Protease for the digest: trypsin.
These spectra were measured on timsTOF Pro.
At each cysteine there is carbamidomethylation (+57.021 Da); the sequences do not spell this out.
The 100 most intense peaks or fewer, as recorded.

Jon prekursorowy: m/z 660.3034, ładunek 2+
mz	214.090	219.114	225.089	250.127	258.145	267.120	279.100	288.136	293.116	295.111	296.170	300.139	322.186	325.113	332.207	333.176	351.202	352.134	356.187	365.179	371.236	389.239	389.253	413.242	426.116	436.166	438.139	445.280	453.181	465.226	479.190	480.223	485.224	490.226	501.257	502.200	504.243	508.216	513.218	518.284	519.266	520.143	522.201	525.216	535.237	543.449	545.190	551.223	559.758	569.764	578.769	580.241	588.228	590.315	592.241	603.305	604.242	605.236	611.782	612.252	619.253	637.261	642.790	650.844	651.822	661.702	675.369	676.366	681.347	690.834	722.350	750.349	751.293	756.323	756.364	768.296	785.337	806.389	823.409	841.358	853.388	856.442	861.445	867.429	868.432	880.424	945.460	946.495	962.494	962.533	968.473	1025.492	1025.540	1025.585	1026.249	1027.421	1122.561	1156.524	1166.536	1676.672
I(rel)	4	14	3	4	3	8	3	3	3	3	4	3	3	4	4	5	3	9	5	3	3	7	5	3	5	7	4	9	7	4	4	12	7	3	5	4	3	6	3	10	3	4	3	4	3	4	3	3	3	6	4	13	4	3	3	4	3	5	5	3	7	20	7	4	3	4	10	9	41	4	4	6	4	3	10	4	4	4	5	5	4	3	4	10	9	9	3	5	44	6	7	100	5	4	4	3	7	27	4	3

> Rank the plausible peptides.
#1 YMGTWYEIEK - 99%

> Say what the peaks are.
y3 +IEK at 389.239, y4 +E at 518.284, y5 +Y at 681.347, y6 +W at 867.429, y7 +T at 968.473, y8 +G at 1025.492, y9 +M at 1156.524, y9^2+ at 578.769, b2 +YM at 295.111, b3 +G at 352.134, b4 +T at 453.181, y2-18 at 258.145, y3-18 at 371.236, y4-17 at 501.257, y8-18^2+ at 504.243, y9-18^2+ at 569.764, a2 at 267.120, internal-WYE at 479.190, internal-GTWY at 508.216, internal-YEIE at 535.237, internal-TWYE at 580.241, y6 isotope at 868.432
Looks chimeric with: DSGVTWETLQGK/2 at m/z 660.82, with y4 at 445.280, y6 at 675.369, y7 at 861.445, y8 at 962.494